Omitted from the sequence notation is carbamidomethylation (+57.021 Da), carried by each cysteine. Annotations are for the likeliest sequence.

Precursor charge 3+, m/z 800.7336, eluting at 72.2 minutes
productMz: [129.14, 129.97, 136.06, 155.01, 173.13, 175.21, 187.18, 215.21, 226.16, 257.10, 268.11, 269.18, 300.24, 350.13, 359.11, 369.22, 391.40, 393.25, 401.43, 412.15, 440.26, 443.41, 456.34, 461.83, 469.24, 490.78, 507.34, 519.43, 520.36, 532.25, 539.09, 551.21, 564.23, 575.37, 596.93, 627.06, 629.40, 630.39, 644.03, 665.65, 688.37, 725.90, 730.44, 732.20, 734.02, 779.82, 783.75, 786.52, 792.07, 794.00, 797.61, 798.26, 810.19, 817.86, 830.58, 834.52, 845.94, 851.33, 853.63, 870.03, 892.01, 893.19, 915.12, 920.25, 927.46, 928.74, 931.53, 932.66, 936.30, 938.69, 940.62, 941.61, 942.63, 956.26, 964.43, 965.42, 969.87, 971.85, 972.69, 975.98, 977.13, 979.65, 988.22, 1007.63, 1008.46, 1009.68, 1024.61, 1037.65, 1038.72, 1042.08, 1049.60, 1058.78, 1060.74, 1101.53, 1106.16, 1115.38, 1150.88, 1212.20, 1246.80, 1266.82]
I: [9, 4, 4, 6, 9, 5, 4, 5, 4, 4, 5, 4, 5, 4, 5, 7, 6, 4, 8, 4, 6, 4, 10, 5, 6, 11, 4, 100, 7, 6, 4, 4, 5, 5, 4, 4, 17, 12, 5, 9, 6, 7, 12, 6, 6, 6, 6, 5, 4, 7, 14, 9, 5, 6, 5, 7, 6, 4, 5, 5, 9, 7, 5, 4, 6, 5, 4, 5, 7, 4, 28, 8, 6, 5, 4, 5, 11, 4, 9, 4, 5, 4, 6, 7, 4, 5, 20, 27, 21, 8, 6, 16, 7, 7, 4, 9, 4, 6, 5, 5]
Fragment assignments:
- 175.21: y_1 +R
- 532.25: y_4 +GYH
- 629.40: y_5 +P
- 730.44: y_6 +T
- 940.62: y_8 +PL
- 1037.65: y_9 +P
- 519.43: y_9^2
- 490.78: y_13^3
- 1007.63: y_19^2
- 173.13: b_2 +AT
- 931.53: b_10
- 136.06: imm. Y
- 941.61: y_8 iso1
- 1038.72: y_9 iso1
Sequence: ATLTASEEGAGFDLPPLTPGYHR
Conf.: firm, 99%
Other candidates: -
Mods: none
Monoisotopic mass: 2399.1757 Da
Error: +1.3 ppm
Matched intensity: 33%
Bond coverage: 9 of 22
From protein: 4-alpha-glucanotransferase (KEC54_15260, A0AAX3W919)
Taxon: Methylorubrum extorquens

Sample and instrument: Sampled organism(s): Methylorubrum extorquens PA1. The sample: strain: PA1; material: bacterial cells. Proteins were proteolysed with trypsin. The spectra come from Orbitrap Fusion, and fragmentation was by HCD. The fragment scans are low resolution (about ±0.5 m/z).